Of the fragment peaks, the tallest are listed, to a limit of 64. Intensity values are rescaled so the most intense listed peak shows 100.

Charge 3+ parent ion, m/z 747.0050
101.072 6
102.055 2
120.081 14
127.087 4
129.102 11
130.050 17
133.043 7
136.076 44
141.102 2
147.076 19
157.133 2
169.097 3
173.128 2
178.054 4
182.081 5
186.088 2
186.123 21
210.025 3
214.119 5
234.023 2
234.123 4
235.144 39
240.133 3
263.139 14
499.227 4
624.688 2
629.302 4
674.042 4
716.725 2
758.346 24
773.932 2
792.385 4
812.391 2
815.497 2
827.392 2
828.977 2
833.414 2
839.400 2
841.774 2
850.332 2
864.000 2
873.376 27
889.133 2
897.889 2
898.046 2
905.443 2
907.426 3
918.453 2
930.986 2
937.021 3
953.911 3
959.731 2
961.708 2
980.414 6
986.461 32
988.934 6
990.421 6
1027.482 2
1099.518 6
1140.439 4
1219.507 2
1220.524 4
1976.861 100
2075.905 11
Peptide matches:
#1 YVATRDNC[+57.0215]C[+57.0215]ILDERFGSY [0.99]
Theoretical neutral mass: 2237.9834 Da
Mass error: +4.4 ppm
Backbone bonds with an ion: 9 of 17
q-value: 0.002
Organism: Homo sapiens
Peak labels:
y1: 182.08
y5: 629.30
y6: 758.35
y7: 873.38
y8: 986.46
y16: 1976.86
y16++: 988.93
y17: 2075.91
b2: 263.14
b8: 980.41
b9: 1140.44
a2: 235.14
imm. E: 102.06
imm. F: 120.08
imm. C(cam): 133.04
imm. Y: 136.08

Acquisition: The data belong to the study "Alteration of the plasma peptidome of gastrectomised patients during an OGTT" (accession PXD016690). This sample is of Homo sapiens origin. Enzyme field: none; sample not digested. The peptides were measured on Q Exactive.